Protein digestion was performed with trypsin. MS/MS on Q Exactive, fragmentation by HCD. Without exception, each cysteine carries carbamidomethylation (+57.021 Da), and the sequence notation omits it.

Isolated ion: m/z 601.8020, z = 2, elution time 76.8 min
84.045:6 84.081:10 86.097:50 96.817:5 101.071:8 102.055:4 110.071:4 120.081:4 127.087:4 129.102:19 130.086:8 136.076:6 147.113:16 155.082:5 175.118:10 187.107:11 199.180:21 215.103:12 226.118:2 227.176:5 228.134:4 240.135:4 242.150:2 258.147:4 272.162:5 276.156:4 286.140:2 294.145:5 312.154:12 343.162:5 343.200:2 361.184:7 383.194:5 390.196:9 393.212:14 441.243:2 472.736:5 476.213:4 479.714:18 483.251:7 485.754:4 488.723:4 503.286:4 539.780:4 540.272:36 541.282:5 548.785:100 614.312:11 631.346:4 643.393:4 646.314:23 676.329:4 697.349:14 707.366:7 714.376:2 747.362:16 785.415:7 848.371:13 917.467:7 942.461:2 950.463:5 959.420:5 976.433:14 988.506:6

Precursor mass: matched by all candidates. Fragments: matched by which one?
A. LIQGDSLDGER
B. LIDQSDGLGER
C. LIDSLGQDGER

Pick A, LIQGDSLDGER. Ion types: b and y; matched: 9 for A, 6 for B and 6 for C.

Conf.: 0.99
Peak labels: {"y1": 175.118, "y3": 361.184, "y4": 476.213, "y6": 676.329, "y8": 848.371, "y9": 976.433, "y9++": 488.723, "b2": 227.176, "b6": 614.312, "y5-H2O++": 286.140, "y9-NH3": 959.420, "y9-H2O++": 479.714, "a2": 199.180, "immonium E-H2O": 84.045, "immonium L/I": 86.097, "immonium Q": 101.071, "immonium E": 102.055}